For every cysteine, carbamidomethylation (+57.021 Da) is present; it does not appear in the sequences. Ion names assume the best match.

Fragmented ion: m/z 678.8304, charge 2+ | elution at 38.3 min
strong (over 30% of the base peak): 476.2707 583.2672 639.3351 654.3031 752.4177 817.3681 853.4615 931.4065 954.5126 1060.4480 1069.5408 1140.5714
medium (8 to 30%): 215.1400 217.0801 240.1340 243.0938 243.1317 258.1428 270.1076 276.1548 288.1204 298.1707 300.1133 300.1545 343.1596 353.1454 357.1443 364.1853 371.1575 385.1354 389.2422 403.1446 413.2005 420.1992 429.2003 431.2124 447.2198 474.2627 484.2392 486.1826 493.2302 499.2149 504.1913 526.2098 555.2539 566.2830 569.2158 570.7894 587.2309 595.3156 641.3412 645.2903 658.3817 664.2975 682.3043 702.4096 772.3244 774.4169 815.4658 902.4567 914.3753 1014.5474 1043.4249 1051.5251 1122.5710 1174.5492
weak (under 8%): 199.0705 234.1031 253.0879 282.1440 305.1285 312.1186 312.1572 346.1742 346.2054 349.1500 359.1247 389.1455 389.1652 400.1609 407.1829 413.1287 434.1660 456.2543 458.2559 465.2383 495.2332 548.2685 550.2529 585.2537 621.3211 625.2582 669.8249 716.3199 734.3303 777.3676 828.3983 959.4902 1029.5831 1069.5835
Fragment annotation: y2 +EK = 276.1548, y3 +I = 389.2422, y4 +S = 476.2707, y5 +Y = 639.3351, y6 +I = 752.4177, y7 +T = 853.4615, y8 +T = 954.5126, y9 +D = 1069.5408, y10 +A = 1140.5714, y10^2 = 570.7894, y11^2 +T = 621.3211, b2 +N(deam)T = 217.0801, b3 +A = 288.1204, b4 +D = 403.1446, b5 +T = 504.1913, y2-H2O = 258.1428, y4-H2O = 458.2559, y9-H2O = 1051.5251, y10-H2O = 1122.5710, b2-H2O = 199.0705, b3-H2O = 270.1076, b4-H2O = 385.1354, b5-H2O = 486.1826, b6-H2O = 587.2309, precursor-H2O^2 = 669.8249, int(TI) = 215.1400, int(IE) = 243.1317, int(IYS-H2O) = 346.1742, int(IYS) = 364.1853, int(TADT) = 389.1652, int(DTTI) = 431.2124, int(YSIE) = 493.2302
Call: N(deam)TADTTIYSIEK [very likely]
PTMs: deamidation on N1; Precursor mass error: +0.4 ppm; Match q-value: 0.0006; Measured neutral mass: 1355.646 Da; Residues the ladder does not order: E11-K12

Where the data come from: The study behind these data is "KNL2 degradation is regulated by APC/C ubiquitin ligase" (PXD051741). Source organism: Arabidopsis thaliana. Conditions of this sample: extract: IgG bead affinity purification, in-gel tryptic digest. Enzymatic digestion was performed using trypsin. Tandem mass spectra were obtained on maXis.